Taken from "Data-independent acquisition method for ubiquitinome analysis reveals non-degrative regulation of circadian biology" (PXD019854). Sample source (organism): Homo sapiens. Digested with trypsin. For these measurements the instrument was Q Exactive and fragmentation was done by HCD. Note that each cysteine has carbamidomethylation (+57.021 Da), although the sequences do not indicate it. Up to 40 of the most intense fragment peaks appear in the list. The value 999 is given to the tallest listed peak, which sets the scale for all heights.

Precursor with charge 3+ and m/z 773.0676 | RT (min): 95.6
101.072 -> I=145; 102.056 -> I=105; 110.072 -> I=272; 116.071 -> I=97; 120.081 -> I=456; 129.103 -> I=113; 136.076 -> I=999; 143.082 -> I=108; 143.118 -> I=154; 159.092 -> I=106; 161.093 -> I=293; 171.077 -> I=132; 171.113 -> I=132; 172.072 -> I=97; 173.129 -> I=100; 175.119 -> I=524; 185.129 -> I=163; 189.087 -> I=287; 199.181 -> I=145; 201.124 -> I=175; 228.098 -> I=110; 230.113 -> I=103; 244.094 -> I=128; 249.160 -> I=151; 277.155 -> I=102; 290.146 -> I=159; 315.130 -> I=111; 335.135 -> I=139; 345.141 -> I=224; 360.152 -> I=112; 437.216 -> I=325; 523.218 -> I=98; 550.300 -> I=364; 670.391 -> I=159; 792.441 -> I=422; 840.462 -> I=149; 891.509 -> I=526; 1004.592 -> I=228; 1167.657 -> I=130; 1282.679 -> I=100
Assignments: imm(F) 120.081, imm(Y) 136.076, internal AV-CO 143.118, a(2) 161.093, b(2)-H2O 171.077, internal AV 171.113, internal GN 172.072, internal VT-CO 173.129, y(1) 175.119, internal LA 185.129, b(2) 189.087, internal VT 201.124, b(3)-H2O 228.098, internal TGA 230.113, internal GAD 244.094, internal YL-CO 249.160, internal YL 277.155, y(2) 290.146, internal GNY 335.135, internal TGAD 345.141, b(4) 360.152, y(3) 437.216, b(5) 523.218, y(4) 550.300, y(5) 792.441, y(6) 891.509, y(7) 1004.592, y(8) 1167.657, y(9) 1282.679
Candidate sequences:
1) TSGNYLAVTGADYIVK(+114.04)IFDR - 99%
Formula: C104H161N27O33
Precursor mass error: +2.6 ppm
Bond coverage: 12 of 19
Order not fixed by the main ion series: T1-S2, G3-N4, L6-A11